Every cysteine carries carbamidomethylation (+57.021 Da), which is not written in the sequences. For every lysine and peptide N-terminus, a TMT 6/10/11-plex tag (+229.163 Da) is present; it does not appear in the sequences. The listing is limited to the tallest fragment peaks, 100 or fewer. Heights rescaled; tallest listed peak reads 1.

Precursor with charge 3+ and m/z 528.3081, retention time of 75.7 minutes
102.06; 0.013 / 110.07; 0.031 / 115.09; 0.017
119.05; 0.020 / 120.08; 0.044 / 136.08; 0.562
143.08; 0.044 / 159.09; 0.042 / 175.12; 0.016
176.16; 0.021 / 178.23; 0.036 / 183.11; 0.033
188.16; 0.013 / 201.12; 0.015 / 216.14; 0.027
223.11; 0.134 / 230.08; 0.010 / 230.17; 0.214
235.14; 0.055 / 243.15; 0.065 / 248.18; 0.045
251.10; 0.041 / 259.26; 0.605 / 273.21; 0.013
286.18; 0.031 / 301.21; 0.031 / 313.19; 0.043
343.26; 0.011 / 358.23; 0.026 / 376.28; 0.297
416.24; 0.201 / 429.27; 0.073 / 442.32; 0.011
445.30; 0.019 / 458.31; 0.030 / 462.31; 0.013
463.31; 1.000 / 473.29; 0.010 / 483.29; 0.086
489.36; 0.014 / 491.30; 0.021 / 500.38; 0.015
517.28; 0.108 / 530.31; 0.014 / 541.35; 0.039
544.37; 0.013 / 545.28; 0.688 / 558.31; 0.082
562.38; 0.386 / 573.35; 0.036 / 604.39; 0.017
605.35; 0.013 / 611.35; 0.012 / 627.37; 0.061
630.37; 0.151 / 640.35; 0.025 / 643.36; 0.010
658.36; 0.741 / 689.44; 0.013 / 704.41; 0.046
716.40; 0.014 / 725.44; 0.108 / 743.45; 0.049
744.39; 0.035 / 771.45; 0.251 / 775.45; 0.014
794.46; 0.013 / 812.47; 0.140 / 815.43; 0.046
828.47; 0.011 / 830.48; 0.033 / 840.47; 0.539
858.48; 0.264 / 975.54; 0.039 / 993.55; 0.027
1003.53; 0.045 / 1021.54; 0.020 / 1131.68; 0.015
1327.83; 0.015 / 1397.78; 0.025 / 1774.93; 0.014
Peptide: ADELLSYVSK
Match confidence: firm
Modified residues: only the fixed ones | Elemental formula: C66[13C]8H121N13[15N]2O22 | Calculated mass: 1581.9020 Da | Explained intensity: 75% | Protein: L-asparaginase 1 (ansA, P26900) | Precursor neutral mass: 1581.902 Da
Annotated peaks: y2 463.31 | b4 658.36 | b3 545.28 | Y immonium 136.08 | b6-H2O 840.47 | y3 562.38 | y1 376.28 | b6 858.48 | b5 771.45 | whole tag 230.17 | b2 416.24 | a4 630.37 | y5 812.47 | int SY-CO 223.11 | a3 517.28 | y4 725.44 | a5 743.45 | b7-H2O 1003.53 | int SY 251.10 | a6 830.48 | int LS-H2O 183.11 | b1 301.21 | a7 993.55 | b4-H2O 640.35 | b7 1021.54 | y2-H2O 445.30 | int LS 201.12 | y3-H2O 544.37 | y5-H2O 794.46 | a1 273.21 | E immonium 102.06

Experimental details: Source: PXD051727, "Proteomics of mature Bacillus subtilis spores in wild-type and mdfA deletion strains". The sample analysed here came from Bacillus subtilis PY79. Conditions of this sample: strain: PY79; material: mature spores; extract: high pH reversed-phase peptide fraction; fraction: 5. The protease used was trypsin. Tandem mass spectra were obtained on Orbitrap Fusion.